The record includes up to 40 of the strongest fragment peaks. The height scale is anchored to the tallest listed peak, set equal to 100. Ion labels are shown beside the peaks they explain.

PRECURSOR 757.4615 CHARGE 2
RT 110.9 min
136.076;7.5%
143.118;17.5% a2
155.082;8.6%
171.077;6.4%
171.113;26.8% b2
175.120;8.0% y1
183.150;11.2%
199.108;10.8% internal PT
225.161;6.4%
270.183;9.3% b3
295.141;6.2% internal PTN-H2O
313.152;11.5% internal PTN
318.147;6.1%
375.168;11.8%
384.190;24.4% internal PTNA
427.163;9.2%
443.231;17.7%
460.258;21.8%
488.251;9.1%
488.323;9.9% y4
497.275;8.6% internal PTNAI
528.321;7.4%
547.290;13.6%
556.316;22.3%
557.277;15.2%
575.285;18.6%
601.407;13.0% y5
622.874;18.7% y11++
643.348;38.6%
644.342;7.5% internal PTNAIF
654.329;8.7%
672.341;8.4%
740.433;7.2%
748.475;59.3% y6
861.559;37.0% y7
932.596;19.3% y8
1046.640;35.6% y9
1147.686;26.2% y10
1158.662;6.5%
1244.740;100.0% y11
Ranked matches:
#1 GLVPTNAIFITVLR | very strong, 99%
Calculated mass: 1512.9028 Da
Mass error: +3.7 ppm
Bond coverage: 10 of 13
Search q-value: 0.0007
Protein's organism: Homo sapiens
Measured neutral mass: 1512.908 Da
Residues the ladder does not order: G1-L2, T11-L13

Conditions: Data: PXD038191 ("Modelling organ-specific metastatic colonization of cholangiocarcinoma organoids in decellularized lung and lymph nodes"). The sample is from Homo sapiens. The sample: material: decellularized lung tissue. Protease used: trypsin. Acquisition: HCD on Orbitrap Fusion Lumos.